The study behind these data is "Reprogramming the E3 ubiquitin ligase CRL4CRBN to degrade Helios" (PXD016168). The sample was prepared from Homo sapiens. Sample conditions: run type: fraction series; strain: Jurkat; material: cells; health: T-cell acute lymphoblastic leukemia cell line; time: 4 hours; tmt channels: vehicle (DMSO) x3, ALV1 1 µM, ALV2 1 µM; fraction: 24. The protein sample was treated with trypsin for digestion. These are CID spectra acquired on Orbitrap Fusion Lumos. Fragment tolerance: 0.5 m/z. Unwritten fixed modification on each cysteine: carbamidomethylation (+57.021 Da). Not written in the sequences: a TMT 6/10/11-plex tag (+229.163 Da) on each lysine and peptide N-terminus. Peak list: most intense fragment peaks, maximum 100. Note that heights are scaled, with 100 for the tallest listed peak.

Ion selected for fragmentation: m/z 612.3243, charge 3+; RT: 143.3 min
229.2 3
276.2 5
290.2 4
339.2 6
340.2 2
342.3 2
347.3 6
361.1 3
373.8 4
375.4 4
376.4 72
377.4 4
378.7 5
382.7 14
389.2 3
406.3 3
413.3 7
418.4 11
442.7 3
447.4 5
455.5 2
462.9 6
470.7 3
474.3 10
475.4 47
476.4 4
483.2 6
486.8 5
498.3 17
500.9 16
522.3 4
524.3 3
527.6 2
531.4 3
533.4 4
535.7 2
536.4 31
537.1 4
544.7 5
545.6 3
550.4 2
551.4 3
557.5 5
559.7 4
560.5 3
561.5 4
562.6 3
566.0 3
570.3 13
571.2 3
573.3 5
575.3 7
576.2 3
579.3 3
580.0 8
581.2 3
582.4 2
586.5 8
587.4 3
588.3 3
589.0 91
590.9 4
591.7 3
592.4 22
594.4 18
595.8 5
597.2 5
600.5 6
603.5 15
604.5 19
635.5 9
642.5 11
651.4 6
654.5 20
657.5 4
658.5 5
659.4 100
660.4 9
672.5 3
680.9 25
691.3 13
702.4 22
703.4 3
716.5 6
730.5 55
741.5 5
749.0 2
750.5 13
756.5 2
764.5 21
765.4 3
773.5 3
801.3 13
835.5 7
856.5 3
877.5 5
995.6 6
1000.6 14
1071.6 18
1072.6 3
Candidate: DWQPPFACEVK (near certain)
Modified residues: only the fixed ones | Chemical formula: C79[13C]8H129N17[15N]2O22S | Calculated mass: 1833.9489 Da | Mass error: +1.2 ppm | Intensity explained: 57% | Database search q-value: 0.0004 | Organism: Homo sapiens | Observed mass: 1833.951 Da
Marked peaks: b3 (659.4); y8++ (589.0); y1 (376.4); b10++ (730.5); y2 (475.4); b7++ (536.4); b9++ (680.9); y4 (764.5); y3 (604.5); b7 (1071.6); b6++ (500.9); y4++ (382.7); b6 (1000.6); y5++ or b5-H2O++ (418.4); b3-NH3 (642.5); b3 isotope (660.4); y3-H2O (586.5); y1 isotope (377.4); y2 isotope (476.4); b7 isotope (1072.6); y4 isotope (765.4); b2 (531.4); b4 (756.5)